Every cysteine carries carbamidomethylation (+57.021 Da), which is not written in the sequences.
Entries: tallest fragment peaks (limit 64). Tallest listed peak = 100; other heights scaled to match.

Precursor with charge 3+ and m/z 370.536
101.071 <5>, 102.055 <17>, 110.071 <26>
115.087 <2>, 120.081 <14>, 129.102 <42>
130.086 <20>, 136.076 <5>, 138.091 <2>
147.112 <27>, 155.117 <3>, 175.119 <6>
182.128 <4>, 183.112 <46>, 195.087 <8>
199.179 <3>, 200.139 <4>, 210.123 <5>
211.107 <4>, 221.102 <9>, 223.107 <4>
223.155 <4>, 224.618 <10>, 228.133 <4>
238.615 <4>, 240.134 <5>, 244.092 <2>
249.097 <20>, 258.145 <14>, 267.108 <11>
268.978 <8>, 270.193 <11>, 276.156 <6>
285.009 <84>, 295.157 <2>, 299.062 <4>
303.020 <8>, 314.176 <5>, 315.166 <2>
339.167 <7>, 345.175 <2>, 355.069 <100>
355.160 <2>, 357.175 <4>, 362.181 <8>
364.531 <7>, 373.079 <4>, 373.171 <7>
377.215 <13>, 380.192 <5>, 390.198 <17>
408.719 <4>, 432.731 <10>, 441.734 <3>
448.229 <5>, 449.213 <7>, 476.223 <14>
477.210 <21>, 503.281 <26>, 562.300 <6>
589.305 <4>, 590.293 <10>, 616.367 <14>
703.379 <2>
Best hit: QVEHILNEK, probability 0.99
Modifications: none; Chemical formula: C48H80N14O16; Intensity explained: 47%; Bonds covered: 7 of 8; Protein match: cAMP-dependent protein kinase catalytic subunit gamma (PRKACG, P22612)
Marked peaks: 101.071: a(1), 102.055: imm. E, 110.071: imm. H, 129.102: y(1)-18, 130.086: y(1)-17, 147.112: y(1), 200.139: a(2), 210.123: b(2)-18, 211.107: b(2)-17, 228.133: b(2), 238.615: b(4)-18^2+, 258.145: y(2)-18, 276.156: y(2), 295.157: b(5)-18^2+, 339.167: b(3)-18, 357.175: b(3), 362.181: internal EHI-18, 364.531: parent-18^3+, 373.171: y(3)-17, 377.215: y(6)^2+, 380.192: internal EHI, 390.198: y(3), 408.719: b(7)-18^2+, 432.731: y(7)-18^2+, 441.734: y(7)^2+, 476.223: b(4)-18, 477.210: b(4)-17, 503.281: y(4), 589.305: b(5)-18, 590.293: b(5)-17, 616.367: y(5), 703.379: b(6)-17

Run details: The sample material stems from Homo sapiens. Sample conditions: material: ejaculated spermatozoa. Digestion protease: trypsin. The fragmentation method was HCD.